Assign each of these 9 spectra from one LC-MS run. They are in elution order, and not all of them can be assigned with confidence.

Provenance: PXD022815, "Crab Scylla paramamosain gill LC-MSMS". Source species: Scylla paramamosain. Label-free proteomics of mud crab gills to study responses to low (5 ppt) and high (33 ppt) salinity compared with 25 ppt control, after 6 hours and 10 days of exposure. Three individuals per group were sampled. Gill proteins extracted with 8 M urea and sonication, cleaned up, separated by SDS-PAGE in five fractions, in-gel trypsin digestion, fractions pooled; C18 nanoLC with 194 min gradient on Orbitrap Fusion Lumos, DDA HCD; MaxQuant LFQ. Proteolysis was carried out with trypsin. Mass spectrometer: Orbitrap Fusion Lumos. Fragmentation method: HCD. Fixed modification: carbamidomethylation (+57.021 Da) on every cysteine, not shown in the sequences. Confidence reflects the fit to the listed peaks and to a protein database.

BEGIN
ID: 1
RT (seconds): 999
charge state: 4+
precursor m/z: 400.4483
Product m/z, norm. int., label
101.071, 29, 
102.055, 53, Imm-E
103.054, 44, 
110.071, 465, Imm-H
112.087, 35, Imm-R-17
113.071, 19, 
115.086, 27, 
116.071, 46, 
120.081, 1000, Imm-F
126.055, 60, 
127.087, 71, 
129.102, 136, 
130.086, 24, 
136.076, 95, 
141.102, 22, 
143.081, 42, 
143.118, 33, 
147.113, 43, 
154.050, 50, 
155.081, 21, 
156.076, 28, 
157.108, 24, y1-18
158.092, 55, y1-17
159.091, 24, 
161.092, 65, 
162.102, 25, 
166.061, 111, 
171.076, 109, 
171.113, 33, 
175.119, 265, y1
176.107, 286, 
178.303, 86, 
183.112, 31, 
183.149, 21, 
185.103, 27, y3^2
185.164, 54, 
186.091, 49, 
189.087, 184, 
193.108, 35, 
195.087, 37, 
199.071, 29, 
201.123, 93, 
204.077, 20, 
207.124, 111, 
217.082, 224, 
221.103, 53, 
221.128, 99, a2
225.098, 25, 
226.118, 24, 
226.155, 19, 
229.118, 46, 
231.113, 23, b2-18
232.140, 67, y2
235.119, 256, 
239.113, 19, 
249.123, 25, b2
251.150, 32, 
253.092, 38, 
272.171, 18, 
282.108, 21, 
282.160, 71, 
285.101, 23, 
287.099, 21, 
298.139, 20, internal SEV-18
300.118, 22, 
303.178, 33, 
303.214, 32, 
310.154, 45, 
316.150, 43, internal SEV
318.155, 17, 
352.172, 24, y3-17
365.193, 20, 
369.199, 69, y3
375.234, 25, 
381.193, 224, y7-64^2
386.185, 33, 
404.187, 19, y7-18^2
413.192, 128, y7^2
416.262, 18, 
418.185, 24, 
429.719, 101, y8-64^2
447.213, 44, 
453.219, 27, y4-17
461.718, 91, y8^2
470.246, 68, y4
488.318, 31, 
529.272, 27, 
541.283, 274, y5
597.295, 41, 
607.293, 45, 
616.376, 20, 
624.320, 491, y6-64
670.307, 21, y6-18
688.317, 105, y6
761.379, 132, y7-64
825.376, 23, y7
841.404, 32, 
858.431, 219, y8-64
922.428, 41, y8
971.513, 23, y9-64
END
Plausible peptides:
- FTSEVLPHM[Oxidation]ATHGR (prob. 0.99)
Precursor mass error: -1.9 ppm | Species: Scylla paramamosain | Residues the ladder does not order: F1-T2, S3-L6

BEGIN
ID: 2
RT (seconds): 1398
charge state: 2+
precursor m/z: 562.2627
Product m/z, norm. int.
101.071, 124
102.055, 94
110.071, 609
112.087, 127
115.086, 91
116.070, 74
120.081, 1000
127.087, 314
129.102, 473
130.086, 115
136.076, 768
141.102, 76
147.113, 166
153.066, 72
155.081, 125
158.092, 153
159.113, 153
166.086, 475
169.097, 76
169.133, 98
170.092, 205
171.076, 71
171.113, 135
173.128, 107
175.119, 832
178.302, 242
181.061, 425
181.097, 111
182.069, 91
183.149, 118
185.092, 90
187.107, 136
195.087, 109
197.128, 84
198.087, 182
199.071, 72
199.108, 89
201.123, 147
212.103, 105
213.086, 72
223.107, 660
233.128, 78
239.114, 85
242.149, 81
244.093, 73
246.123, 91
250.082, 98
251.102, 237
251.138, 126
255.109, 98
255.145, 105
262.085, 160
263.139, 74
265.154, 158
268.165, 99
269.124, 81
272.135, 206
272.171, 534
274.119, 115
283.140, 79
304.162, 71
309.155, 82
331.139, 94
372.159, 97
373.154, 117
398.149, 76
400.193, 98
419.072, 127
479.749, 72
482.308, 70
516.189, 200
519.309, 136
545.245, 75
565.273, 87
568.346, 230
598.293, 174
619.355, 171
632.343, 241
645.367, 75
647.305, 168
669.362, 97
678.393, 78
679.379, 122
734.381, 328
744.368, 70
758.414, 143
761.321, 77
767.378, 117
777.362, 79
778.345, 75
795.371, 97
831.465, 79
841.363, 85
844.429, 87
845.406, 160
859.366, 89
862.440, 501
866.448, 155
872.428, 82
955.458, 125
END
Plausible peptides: unassigned

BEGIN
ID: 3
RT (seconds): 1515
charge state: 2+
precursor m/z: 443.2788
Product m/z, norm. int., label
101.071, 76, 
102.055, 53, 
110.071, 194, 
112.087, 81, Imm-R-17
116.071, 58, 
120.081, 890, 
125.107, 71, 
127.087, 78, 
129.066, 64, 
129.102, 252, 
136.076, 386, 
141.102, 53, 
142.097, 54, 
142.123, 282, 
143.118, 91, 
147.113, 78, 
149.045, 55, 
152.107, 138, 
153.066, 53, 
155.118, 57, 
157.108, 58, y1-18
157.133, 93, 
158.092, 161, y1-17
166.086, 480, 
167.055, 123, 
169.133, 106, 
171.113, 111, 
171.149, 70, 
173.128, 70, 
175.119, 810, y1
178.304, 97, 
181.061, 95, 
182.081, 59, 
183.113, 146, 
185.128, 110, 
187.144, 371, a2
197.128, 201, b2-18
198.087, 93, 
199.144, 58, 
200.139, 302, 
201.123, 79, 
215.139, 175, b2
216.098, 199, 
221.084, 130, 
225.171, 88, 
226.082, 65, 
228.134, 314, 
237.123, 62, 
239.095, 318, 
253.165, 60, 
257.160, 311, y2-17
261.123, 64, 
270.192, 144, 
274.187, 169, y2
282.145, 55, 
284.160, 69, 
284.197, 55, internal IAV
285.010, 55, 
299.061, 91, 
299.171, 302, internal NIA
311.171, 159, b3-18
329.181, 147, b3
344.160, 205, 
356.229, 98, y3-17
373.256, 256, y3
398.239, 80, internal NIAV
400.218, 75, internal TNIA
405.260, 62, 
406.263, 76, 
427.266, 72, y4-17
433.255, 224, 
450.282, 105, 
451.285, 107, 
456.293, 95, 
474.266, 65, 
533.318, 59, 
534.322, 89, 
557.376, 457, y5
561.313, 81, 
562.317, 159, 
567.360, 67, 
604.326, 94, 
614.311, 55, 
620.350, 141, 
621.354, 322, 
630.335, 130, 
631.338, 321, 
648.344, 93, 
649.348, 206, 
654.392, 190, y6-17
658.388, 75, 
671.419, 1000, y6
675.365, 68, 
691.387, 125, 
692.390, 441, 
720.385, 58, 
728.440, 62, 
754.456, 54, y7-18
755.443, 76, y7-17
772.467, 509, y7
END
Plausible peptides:
- LTNIAVVR (prob. 0.90)
Precursor mass error: -1.5 ppm | Species: Scylla paramamosain | Residues the ladder does not order: I4-A5

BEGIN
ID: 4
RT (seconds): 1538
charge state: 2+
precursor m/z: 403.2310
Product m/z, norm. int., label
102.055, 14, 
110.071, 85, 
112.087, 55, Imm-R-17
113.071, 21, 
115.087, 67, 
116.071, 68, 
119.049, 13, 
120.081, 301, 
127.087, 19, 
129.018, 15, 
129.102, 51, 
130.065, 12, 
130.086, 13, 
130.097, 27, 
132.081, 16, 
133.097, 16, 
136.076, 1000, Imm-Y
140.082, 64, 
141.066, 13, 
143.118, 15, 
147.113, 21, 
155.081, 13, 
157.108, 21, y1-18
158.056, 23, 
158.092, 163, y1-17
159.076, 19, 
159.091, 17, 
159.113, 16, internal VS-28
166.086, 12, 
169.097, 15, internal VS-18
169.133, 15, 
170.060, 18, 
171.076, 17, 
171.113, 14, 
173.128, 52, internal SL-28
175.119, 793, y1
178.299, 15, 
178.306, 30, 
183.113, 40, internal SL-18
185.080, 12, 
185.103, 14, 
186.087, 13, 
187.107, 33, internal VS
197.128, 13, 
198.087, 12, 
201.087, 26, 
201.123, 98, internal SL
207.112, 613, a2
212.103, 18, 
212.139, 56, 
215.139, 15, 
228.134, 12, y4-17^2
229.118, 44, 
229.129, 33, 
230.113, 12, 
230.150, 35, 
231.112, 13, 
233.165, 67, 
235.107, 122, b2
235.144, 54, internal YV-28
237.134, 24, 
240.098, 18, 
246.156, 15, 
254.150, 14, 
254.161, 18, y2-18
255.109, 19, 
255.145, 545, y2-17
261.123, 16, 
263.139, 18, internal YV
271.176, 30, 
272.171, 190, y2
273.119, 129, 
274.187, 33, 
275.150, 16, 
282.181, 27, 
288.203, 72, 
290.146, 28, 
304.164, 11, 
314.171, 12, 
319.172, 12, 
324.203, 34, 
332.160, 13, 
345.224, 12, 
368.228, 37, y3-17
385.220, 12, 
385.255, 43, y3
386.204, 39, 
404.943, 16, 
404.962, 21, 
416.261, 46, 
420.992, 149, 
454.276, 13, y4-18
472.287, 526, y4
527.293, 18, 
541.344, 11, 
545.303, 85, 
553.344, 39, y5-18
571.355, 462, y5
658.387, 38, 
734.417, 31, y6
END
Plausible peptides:
- AYVSLPR (prob. 0.95)
Precursor mass error: -2.4 ppm | Residues the ladder does not order: none

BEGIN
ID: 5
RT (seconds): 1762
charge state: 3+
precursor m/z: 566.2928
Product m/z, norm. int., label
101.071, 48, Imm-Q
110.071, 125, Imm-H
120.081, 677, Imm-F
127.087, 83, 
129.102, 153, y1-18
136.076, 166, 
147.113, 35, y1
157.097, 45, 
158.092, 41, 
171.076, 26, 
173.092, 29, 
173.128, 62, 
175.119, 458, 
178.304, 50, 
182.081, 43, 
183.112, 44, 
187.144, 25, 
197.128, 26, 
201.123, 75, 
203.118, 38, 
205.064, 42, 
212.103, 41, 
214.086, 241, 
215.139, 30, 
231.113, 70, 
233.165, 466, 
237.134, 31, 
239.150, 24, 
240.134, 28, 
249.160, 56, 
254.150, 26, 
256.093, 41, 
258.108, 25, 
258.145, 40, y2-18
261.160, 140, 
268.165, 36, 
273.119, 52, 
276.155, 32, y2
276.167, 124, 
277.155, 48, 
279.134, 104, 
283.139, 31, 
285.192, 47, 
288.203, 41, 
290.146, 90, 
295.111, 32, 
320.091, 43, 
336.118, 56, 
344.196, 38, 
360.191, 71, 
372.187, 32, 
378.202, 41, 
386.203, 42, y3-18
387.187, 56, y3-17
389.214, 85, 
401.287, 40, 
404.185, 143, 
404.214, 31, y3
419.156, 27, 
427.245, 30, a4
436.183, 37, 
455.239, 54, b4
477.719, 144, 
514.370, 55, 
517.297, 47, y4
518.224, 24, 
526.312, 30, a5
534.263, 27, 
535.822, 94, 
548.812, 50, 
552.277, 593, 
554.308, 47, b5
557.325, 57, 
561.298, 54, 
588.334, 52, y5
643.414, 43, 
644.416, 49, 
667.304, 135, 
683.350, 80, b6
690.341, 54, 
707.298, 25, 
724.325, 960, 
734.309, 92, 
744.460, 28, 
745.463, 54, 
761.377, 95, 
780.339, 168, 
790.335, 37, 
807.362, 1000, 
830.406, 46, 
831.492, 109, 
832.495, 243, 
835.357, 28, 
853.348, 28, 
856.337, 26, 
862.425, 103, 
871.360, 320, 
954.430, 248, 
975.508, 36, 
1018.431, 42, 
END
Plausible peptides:
- FGLHVEPNNTAIQEK (prob. 0.90)
Precursor mass error: -0.9 ppm | Species: Scylla paramamosain | Residues the ladder does not order: F1-H4, P7-T10

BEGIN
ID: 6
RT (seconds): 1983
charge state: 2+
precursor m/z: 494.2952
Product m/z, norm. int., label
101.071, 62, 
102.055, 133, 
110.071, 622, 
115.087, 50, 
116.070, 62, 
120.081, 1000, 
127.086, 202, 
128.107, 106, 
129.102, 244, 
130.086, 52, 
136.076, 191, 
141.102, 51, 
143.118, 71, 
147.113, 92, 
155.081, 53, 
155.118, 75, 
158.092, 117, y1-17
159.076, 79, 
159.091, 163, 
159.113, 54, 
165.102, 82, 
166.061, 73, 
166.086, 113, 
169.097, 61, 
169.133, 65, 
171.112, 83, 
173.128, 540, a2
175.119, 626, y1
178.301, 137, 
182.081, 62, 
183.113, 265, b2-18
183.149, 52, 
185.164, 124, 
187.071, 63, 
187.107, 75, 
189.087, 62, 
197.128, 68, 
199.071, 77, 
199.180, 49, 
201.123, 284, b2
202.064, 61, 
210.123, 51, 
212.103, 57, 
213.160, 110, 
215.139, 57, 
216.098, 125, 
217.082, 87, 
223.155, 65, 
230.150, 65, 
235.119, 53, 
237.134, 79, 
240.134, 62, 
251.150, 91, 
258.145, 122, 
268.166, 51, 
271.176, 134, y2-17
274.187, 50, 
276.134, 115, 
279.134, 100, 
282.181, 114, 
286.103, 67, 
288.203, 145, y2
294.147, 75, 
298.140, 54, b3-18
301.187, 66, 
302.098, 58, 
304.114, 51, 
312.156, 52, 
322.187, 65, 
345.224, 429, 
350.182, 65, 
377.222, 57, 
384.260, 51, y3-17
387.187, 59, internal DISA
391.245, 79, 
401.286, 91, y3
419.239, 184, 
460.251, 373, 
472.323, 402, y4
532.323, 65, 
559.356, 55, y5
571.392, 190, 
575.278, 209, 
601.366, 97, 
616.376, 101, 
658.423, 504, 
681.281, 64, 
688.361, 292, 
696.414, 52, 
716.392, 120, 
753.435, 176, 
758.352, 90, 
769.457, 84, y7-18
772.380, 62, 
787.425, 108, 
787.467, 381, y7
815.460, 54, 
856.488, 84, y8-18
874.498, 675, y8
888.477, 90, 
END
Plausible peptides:
- LSDISALLR (prob. 0.99)
Precursor mass error: -0.2 ppm | Species: Scylla paramamosain | Residues the ladder does not order: D3-I4

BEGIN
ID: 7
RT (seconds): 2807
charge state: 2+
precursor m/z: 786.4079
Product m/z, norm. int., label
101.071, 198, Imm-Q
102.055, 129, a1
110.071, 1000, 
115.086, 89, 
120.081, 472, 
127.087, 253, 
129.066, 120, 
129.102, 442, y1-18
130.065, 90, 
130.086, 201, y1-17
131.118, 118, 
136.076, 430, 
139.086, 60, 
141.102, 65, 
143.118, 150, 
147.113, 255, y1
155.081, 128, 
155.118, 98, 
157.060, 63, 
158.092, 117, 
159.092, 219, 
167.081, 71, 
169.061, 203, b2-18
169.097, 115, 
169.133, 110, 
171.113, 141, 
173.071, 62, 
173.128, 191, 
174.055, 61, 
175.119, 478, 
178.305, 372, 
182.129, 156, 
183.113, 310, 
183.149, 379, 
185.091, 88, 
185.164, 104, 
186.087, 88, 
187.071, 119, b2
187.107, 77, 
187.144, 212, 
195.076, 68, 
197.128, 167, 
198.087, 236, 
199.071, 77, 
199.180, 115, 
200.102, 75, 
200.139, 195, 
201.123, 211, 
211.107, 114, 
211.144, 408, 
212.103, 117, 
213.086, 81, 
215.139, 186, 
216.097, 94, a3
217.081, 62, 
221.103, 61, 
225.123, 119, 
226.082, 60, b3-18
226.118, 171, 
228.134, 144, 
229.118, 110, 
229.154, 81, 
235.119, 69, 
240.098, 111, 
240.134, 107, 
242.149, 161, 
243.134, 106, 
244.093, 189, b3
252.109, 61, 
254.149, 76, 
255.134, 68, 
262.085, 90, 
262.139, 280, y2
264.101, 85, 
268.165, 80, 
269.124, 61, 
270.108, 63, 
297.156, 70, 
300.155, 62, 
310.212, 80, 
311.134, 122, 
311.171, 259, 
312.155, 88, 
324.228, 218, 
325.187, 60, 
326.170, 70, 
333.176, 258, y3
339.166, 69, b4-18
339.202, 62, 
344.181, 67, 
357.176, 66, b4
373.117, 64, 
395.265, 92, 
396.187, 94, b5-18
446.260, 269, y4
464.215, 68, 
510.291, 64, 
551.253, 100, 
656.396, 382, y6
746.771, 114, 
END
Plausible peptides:
- EGGLGQM[Oxidation]NIPLLADK (prob. 0.98)
Precursor mass error: -0.8 ppm | Species: Scylla paramamosain | Residues the ladder does not order: E1-G2, G5-I9, P10-L11

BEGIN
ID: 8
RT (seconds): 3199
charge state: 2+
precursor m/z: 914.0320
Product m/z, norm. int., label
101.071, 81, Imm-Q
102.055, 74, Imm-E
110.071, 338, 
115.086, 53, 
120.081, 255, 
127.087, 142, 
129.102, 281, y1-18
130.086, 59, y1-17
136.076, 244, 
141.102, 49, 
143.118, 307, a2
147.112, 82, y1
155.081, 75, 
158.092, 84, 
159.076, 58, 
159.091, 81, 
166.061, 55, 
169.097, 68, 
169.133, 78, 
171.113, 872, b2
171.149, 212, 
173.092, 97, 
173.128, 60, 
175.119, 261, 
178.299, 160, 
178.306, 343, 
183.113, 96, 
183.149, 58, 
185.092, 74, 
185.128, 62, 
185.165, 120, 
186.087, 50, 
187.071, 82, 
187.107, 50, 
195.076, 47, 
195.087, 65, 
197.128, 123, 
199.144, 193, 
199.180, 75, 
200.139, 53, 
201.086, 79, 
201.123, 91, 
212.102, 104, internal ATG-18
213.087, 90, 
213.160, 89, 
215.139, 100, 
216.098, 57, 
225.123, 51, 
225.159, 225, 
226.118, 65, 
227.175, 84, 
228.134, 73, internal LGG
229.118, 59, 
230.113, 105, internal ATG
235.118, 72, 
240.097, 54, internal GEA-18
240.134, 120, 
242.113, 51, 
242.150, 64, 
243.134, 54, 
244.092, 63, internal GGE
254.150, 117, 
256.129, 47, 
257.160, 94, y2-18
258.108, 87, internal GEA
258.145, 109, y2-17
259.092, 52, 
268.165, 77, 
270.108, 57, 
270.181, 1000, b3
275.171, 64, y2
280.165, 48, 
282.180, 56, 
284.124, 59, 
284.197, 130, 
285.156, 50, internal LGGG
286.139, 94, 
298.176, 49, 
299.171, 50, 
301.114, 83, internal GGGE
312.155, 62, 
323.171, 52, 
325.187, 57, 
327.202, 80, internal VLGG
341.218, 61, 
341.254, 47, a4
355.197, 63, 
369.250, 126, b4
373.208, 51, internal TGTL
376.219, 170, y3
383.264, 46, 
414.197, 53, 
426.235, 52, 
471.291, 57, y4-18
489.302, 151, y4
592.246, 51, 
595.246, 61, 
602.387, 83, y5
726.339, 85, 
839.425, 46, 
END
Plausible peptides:
- AVVVLGGGEATGTLILTQK (prob. 0.90)
Precursor mass error: -1.0 ppm | Species: Scylla paramamosain | Residues the ladder does not order: A1-V2, L5-L14

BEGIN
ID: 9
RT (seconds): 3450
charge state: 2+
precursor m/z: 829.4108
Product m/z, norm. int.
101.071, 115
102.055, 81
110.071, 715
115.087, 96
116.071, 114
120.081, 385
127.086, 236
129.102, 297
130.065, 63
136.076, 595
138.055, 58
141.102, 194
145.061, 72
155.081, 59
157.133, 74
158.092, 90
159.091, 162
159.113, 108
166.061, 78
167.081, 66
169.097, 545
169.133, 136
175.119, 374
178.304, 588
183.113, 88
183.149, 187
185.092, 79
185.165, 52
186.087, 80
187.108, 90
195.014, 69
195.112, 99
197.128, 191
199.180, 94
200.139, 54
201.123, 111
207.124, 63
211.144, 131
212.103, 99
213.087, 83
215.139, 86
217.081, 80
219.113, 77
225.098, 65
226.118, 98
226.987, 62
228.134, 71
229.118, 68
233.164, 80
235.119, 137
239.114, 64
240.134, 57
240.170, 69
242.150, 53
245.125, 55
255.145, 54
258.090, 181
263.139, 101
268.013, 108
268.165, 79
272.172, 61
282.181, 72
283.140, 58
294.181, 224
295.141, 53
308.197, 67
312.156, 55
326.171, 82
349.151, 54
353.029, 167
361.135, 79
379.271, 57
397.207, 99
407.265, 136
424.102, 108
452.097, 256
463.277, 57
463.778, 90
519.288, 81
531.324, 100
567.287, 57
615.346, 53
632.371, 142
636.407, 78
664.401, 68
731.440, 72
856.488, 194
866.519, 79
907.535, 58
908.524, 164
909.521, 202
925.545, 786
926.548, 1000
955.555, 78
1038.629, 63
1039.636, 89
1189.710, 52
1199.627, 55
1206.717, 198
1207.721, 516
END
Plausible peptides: unidentified